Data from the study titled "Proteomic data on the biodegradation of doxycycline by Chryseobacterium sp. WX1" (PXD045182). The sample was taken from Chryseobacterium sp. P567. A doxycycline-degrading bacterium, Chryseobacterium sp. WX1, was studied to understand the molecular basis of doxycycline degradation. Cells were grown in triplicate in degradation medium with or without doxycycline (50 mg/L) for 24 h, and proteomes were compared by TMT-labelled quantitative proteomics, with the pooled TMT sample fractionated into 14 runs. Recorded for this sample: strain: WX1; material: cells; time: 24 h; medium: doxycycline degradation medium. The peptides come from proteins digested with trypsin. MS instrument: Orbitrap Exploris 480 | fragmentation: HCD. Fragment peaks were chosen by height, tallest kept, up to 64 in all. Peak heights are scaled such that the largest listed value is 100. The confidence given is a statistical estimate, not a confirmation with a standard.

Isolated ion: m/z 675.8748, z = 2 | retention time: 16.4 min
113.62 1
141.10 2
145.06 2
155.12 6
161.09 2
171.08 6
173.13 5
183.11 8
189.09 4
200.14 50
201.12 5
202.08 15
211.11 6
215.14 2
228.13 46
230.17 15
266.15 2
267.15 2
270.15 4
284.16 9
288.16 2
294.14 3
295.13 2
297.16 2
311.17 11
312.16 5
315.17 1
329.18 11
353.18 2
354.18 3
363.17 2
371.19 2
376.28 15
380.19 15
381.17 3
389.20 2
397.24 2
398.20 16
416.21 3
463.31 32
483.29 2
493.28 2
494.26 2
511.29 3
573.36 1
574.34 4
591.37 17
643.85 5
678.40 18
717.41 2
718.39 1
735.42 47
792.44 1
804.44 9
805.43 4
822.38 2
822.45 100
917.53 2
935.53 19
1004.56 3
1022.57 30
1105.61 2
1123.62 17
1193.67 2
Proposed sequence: NLTSISGSQSK(tmt) (prob. 99%)
Mods: a TMT 6/10/11-plex tag on K11
Elemental formula: C53[13C]4H100N15[15N]O21
Theoretical neutral mass: 1349.7353 Da
Intensity explained: 86%
Bonds covered: 9 of 10
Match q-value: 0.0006
Measured neutral mass: 1349.735 Da
Peak annotations:
113.62 1 unknown
141.10 2 unknown
145.06 2 SG internal
155.12 6 unknown
161.09 2 TS-CO internal
171.08 6 TS-H2O internal
173.13 5 SI-CO internal
183.11 8 SI-H2O internal
189.09 4 TS internal
200.14 50 a2+
201.12 5 SI internal
202.08 15 unknown
211.11 6 b2-NH3+
215.14 2 LT internal
228.13 46 b2+
230.17 15 intact tag
266.15 2 unknown
267.15 2 unknown
270.15 4 SIS-H2O internal
284.16 9 unknown
288.16 2 SIS internal
294.14 3 unknown
295.13 2 unknown
297.16 2 unknown
311.17 11 b3-H2O+
312.16 5 b3-NH3+
315.17 1 unknown
329.18 11 b3+
353.18 2 unknown
354.18 3 unknown
363.17 2 unknown
371.19 2 unknown
376.28 15 y1+
380.19 15 unknown
381.17 3 unknown
389.20 2 TSIS internal
397.24 2 unknown
398.20 16 b4-H2O+
416.21 3 b4+
463.31 32 y2+
483.29 2 unknown
493.28 2 unknown
494.26 2 unknown
511.29 3 b5-H2O+
573.36 1 y3-H2O+
574.34 4 y3-NH3+
591.37 17 y3+
643.85 5 unknown
678.40 18 y4+
717.41 2 y5-H2O+
718.39 1 y5-NH3+
735.42 47 y5+
792.44 1 unknown
804.44 9 y6-H2O+
805.43 4 y6-NH3+
822.38 2 unknown
822.45 100 y6+
917.53 2 y7-H2O+
935.53 19 y7+
1004.56 3 y8-H2O+
1022.57 30 y8+
1105.61 2 y9-H2O+
1123.62 17 y9+
1193.67 2 unknown